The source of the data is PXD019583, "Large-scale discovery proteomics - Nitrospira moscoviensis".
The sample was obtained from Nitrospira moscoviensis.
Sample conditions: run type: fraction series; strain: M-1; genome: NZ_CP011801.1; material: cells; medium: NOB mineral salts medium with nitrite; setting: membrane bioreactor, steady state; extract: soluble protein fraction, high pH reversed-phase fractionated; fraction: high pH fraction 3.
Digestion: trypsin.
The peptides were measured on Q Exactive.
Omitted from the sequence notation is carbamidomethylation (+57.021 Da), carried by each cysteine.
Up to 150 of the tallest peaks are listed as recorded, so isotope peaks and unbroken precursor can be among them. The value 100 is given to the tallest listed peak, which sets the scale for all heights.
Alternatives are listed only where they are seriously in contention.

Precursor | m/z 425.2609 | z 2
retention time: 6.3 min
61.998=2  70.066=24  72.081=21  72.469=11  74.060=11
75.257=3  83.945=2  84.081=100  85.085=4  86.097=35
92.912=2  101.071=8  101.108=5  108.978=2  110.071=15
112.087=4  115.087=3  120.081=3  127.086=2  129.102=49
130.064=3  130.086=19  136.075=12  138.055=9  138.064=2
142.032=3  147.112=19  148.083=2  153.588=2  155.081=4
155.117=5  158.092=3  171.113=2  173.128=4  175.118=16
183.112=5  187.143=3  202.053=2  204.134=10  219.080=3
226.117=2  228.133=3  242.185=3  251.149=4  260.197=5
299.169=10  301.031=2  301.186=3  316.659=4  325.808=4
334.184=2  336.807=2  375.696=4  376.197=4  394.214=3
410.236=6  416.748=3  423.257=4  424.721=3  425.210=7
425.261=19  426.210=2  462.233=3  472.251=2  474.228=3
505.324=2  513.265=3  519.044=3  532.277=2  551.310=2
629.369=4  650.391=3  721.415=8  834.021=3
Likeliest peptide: KAVQYLK
ID confidence: 99%
Modifications: none; Molecular formula: C40H68N10O10; Mass error: -5.6 ppm; Share of listed intensity explained: 60%; Cleavages seen: 6 of 6; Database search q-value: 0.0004; Protein: Squalene--hopene cyclase (shc, A0A0K2G895); Species: Nitrospira moscoviensis; Neutral mass: 848.507 Da
Fragment matches: 72.081 V immonium, 84.081 K-NH3 immonium, 85.085 K-NH3 immonium iso1, 86.097 L/I immonium, 101.071 Q immonium, 101.108 a1, 129.102 y1-H2O, 130.086 y1-NH3, 136.075 Y immonium, 147.112 y1, 183.112 b2-NH3, 242.185 y2-H2O, 260.197 y2, 299.169 int. AVQ, 410.236 b4-NH3, 416.748 parent-NH3++, 423.257 y3, 425.261 parent++, 462.233 int. AVQY, 551.310 y4, 650.391 y5, 721.415 y6